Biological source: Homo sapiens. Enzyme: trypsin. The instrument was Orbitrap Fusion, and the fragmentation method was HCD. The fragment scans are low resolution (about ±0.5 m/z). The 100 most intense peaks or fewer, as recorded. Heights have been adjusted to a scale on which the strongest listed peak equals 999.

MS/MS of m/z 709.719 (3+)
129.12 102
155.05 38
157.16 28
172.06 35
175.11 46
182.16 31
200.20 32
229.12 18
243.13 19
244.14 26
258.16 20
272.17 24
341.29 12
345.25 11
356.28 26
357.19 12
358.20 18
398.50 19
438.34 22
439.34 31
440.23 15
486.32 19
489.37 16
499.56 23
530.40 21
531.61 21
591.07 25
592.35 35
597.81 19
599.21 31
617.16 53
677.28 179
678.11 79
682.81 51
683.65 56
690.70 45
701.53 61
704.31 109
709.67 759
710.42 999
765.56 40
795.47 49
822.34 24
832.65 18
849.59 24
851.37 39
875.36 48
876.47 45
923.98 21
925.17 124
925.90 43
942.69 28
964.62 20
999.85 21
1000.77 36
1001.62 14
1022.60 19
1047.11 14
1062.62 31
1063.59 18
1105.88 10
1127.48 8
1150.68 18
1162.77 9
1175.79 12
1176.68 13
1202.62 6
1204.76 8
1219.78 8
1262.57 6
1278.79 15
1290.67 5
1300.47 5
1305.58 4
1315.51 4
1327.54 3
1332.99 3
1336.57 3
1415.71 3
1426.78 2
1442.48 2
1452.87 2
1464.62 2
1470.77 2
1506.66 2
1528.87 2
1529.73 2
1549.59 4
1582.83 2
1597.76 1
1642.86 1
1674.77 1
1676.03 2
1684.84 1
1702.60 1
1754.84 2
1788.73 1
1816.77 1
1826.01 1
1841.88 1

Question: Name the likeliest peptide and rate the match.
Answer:
1) KDLEILHQQNIHQLQNR, 99%

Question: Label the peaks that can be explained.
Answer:
| m/z | ion |
|---|---|
| 175.11 | y1 |
| 530.40 | y4 |
| 795.47 | y6 |
| 398.50 | y6++ |
| 1022.60 | y8 |
| 1150.68 | y9 |
| 1278.79 | y10 |
| 1415.71 | y11 |
| 1528.87 | y12 |
| 591.07 | y14+++ |
| 942.69 | y15++ |
| 999.85 | y16++ |
| 244.14 | b2 |
| 486.32 | b4 |
| 599.21 | b5 |
| 849.59 | b7 |
| 489.37 | b8++ |
| 1219.78 | b10 |
| 1597.76 | b13 |
| 157.16 | y1-H2O |
| 272.17 | y2-NH3 |
| 1202.62 | b10-NH3 |
| 1529.73 | y12 M+1 |

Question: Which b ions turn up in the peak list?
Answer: b2, b4, b5, b7, b8, b10 and b13.

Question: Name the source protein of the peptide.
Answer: Spindle assembly abnormal protein 6 homolog (SASS6, Q6UVJ0), residues 237 to 253.

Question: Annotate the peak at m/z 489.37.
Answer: m/z 489.37 is due to b8++, that is, the first 8 residues (KDLEILHQ), charge 2+.

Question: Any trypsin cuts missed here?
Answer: 1; cleavage was missed after K1.